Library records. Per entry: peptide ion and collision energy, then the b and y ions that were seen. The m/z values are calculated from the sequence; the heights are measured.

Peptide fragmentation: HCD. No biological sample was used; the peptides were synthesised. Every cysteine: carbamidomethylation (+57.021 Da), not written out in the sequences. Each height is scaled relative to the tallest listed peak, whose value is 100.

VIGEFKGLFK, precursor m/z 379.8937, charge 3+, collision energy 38
- 147.113[92] "y1+"
- 213.160[9] "b2+"
- 294.181[79] "y2+"
- 407.265[14] "y3+"
- 464.287[100] "y4+"
- 592.382[48] "y5+"
- 739.450[35] "y6+"
- 868.493[4] "y7+"
- 925.514[15] "y8+"

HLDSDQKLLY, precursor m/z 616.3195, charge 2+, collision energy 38
- 182.081[31] "y1+"
- 251.150[100] "b2+"
- 295.165[14] "y2+"
- 366.177[21] "b3+"
- 412.698[3] "b7++"
- 453.209[11] "b4+"
- 469.241[23] "b8++"
- 525.783[3] "b9++"
- 536.344[3] "y4+"
- 568.236[72] "b5+"
- 696.295[54] "b6+"
- 779.430[19] "y6+"
- 824.390[26] "b7+"
- 937.474[4] "b8+"

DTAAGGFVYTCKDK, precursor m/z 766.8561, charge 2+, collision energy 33
- 147.113[21] "y1+"
- 217.082[34] "b2+"
- 262.140[11] "y2+"
- 288.119[59] "b3+"
- 359.156[15] "b4+"
- 390.235[15] "y3+"
- 416.178[14] "b5+"
- 457.226[5] "y7++"
- 473.199[12] "b6+"
- 530.760[9] "y8++"
- 550.265[99] "y4+"
- 559.271[8] "y9++"
- 587.782[28] "y10++"
- 620.267[10] "b7+"
- 623.300[26] "y11++"
- 651.313[53] "y5+"
- 658.819[22] "y12++"
- 814.376[93] "y6+"
- 913.445[57] "y7+"
- 983.447[8] "b10+"
- 1060.513[17] "y8+"
- 1117.535[35] "y9+"
- 1174.556[100] "y10+"
- 1245.593[47] "y11+"
- 1316.630[14] "y12+"

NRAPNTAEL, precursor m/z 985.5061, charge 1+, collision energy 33
- 271.151[68] "b2+"
- 342.188[74] "b3+"
- 553.284[20] "b5+"
- 644.325[100] "y6+"
- 715.362[40] "y7+"
- 725.369[22] "b7+"
- 854.411[89] "b8+"